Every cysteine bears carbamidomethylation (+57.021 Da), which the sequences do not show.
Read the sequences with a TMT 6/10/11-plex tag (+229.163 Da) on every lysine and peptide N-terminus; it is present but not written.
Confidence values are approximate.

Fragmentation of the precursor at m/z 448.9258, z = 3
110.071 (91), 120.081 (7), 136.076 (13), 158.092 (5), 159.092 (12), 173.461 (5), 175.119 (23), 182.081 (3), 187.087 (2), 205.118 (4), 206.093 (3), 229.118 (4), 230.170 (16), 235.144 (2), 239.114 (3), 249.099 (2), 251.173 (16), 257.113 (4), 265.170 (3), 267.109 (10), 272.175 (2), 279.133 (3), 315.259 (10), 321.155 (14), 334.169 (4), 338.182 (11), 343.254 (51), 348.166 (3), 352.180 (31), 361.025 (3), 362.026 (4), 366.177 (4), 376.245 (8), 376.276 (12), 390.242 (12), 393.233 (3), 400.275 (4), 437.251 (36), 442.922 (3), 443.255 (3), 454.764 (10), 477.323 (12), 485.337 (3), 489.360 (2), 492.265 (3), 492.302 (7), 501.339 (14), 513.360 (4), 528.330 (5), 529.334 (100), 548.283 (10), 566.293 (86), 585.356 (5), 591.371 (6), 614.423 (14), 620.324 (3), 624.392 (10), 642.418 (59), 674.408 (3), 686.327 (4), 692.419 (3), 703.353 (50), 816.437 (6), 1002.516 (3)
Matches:
1. LWIHEVYR - 99%
Elemental formula: C62[13C]4H98N15[15N]O14
Monoisotopic mass: 1343.7553 Da
Error: +0.2 ppm
Intensity explained: 82%
Cleavages seen: 7 of 7
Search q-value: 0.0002
Source protein: Dynein axonemal heavy chain 3 (DNAH3, Q8TD57)
Protein positions: 2302-2309
Taxon: Homo sapiens
Precursor neutral mass: 1343.756 Da
Stretches of unproven order: none
Annotation:
110.071 91 imm. H
120.081 7 unknown
136.076 13 imm. Y
158.092 5 y1-NH3
159.092 12 imm. W
173.461 5 unknown
175.119 23 y1
182.081 3 unknown
187.087 2 unknown
205.118 4 unknown
206.093 3 unknown
229.118 4 int EV
230.170 16 tag ion
235.144 2 unknown
239.114 3 int HE-CO
249.099 2 int HE-H2O
251.173 16 unknown
257.113 4 unknown
265.170 3 unknown
267.109 10 int HE
272.175 2 unknown
279.133 3 unknown
315.259 10 a1
321.155 14 y2-NH3
334.169 4 unknown
338.182 11 y2
343.254 51 b1
348.166 3 int HEV-H2O
352.180 31 y5^2+
361.025 3 unknown
362.026 4 unknown
366.177 4 int HEV
376.245 8 unknown
376.276 12 unknown
390.242 12 b4^2+
393.233 3 unknown
400.275 4 unknown
437.251 36 y3
442.922 3 precursor-H2O^3+
443.255 3 precursor-NH3^3+
454.764 10 b5^2+
477.323 12 unknown
485.337 3 unknown
489.360 2 unknown
492.265 3 unknown
492.302 7 unknown
501.339 14 a2
513.360 4 unknown
528.330 5 unknown
529.334 100 b2
548.283 10 y4-H2O
566.293 86 y4
585.356 5 unknown
591.371 6 unknown
614.423 14 a3
620.324 3 unknown
624.392 10 unknown
642.418 59 b3
674.408 3 unknown
686.327 4 y5-NH3
692.419 3 unknown
703.353 50 y5
816.437 6 y6
1002.516 3 y7

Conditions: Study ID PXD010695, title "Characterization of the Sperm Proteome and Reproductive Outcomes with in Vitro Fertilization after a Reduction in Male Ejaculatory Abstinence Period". Sampled organism(s): Homo sapiens. The sample: material: sperm from semen; clinical group: normal. Digestion: trypsin. The instrument was Orbitrap Fusion, and the fragmentation method was HCD.